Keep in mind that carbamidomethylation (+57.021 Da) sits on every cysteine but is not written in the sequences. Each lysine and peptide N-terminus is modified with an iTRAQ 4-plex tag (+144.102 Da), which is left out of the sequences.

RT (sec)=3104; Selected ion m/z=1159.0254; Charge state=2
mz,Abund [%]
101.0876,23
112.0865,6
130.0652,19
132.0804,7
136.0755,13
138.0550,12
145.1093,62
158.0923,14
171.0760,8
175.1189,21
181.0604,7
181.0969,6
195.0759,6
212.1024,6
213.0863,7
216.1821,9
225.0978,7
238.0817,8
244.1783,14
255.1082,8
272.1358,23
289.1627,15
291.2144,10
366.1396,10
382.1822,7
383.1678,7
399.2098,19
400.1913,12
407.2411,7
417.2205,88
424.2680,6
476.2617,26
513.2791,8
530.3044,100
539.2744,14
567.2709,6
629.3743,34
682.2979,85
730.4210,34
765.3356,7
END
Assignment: VYCDM[+15.9949]NTENGGWTVIQNR, 99%
Mods: oxidation on M5
Bonds covered: 10 of 17
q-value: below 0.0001
Protein match: Fibrinogen beta chain (FGB, P02675)
Measured neutral mass: 2316.036 Da
Residues the ladder does not order: M5-W12
Interpreted peaks: 112.0865 = imm. R-17, 136.0755 = imm. Y, 145.1093 = tag ion, 158.0923 = y1-17, 175.1189 = y1, 216.1821 = a1, 244.1783 = b1, 272.1358 = y2-17, 289.1627 = y2, 399.2098 = y3-18, 400.1913 = y3-17, 407.2411 = b2, 417.2205 = y3, 513.2791 = y4-17, 530.3044 = y4, 539.2744 = a3, 567.2709 = b3, 629.3743 = y5, 682.2979 = b4, 730.4210 = y6, 765.3356 = b5-64

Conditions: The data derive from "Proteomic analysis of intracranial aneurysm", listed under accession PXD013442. Sample origin: Homo sapiens. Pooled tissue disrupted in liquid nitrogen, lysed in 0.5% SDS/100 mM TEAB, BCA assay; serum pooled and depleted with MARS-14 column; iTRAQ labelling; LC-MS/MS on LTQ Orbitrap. Sample conditions: material: brain vessel tissue; groups in itraq mix: control and three intracranial aneurysm subgroups (pooled). Digest: trypsin. Fragment spectra were generated by HCD and measured on LTQ Orbitrap.